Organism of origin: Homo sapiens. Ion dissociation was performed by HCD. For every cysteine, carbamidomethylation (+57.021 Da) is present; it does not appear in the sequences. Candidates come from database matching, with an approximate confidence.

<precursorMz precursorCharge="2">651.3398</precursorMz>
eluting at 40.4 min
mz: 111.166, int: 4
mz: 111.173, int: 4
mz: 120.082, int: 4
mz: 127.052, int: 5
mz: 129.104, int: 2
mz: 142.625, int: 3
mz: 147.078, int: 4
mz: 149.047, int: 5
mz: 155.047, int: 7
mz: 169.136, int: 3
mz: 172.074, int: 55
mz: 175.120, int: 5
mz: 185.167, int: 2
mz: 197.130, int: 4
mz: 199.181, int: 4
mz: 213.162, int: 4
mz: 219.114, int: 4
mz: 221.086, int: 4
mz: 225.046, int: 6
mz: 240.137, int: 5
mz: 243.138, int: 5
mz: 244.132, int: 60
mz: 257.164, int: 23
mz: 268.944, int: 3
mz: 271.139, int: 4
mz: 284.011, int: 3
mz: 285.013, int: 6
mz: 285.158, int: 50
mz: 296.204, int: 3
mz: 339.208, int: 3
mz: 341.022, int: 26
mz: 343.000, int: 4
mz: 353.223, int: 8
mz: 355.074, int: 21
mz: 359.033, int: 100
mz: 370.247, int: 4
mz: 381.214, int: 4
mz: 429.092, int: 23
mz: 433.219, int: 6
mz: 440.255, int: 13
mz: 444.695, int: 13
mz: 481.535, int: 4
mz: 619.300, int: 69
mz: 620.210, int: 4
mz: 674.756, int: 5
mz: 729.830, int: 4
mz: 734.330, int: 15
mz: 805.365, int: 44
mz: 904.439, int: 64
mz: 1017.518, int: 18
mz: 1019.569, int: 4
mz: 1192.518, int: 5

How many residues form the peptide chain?
12 residues.

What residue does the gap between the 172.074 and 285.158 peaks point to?
The residue matching the gap of 113.084 is leucine or isoleucine (L/I), residue mass 113.084.

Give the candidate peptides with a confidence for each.
#1 GNIIVADWGNSR [very strong, 99%]

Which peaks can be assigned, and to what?
175.120 y1; 433.219 y4; 619.300 y5; 734.330 y6; 805.365 y7; 904.439 y8; 1017.518 y9; 172.074 b2; 285.158 b3; 155.047 b2-NH3; 381.214 b4-NH3; 257.164 a3; 185.167 internal IV-CO; 213.162 internal IV

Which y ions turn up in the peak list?
y1, y4, y5, y6, y7, y8 and y9.